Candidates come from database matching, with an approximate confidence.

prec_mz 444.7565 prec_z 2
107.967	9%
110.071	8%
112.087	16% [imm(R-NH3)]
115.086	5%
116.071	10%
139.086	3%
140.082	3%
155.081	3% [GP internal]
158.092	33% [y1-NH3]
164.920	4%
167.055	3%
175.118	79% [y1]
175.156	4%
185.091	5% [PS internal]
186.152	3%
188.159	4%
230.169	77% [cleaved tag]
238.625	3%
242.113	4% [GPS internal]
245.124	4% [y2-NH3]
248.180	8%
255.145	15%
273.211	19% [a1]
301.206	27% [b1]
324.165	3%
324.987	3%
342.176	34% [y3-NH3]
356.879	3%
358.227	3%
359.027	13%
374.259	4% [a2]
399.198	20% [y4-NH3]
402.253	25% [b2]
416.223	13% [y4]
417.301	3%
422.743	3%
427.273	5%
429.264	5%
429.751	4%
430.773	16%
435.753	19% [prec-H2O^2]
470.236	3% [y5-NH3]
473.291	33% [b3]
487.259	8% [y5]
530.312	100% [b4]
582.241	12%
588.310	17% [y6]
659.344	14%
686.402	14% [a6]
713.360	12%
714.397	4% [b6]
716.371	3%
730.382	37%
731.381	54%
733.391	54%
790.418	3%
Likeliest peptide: (tmt)-ATAGPSR - strong, 95%
Mods: a TMT 6/10/11-plex tag on the N-terminus | Monoisotopic mass: 887.5028 Da | Error: -4.9 ppm | Matched intensity: 63% | Protein's organism: Mus musculus | Order taken from the database: P5-S6

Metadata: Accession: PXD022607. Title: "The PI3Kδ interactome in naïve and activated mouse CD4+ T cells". The biological source of the sample is Mus musculus. Conditions of this sample: material: CD4+ T cell blasts; extract: streptavidin affinity purification; mixed: p110δ-AviTag vs control pull-down, unstimulated vs TCR-stimulated. Digestion was done with trypsin. The measurements used Q Exactive Plus as the mass spectrometer and HCD for fragmentation.